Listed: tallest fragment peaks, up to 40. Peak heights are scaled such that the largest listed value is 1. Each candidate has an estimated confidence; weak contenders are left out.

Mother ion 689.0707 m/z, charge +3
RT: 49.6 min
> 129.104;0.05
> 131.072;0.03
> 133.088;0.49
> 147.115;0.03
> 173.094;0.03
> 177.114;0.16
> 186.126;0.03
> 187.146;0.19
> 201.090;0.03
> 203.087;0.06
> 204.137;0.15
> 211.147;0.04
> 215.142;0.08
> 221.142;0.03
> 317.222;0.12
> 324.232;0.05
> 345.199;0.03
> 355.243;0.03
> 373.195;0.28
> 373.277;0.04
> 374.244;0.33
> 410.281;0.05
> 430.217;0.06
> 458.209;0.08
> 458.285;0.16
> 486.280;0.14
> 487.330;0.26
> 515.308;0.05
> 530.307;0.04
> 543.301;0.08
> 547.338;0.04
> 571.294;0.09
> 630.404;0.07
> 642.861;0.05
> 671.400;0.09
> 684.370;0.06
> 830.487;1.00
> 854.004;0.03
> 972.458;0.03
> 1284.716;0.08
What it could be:
- TLGSPLIVPQGQEIIM[+15.9949]KPK (0.90)
Share of listed intensity explained: 12%
Precursor neutral mass: 2064.190 Da
Peak identities:
y1-H2O 129.104
y1 147.115
a2 187.146
b2 215.142
y9 2+ 530.307
y11 2+ 642.861
y15 2+ 854.004
y11 1284.716

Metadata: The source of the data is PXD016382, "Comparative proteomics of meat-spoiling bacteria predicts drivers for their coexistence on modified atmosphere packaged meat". Protease for the digest: trypsin. MS instrument: Q Exactive HF-X | fragmentation: HCD.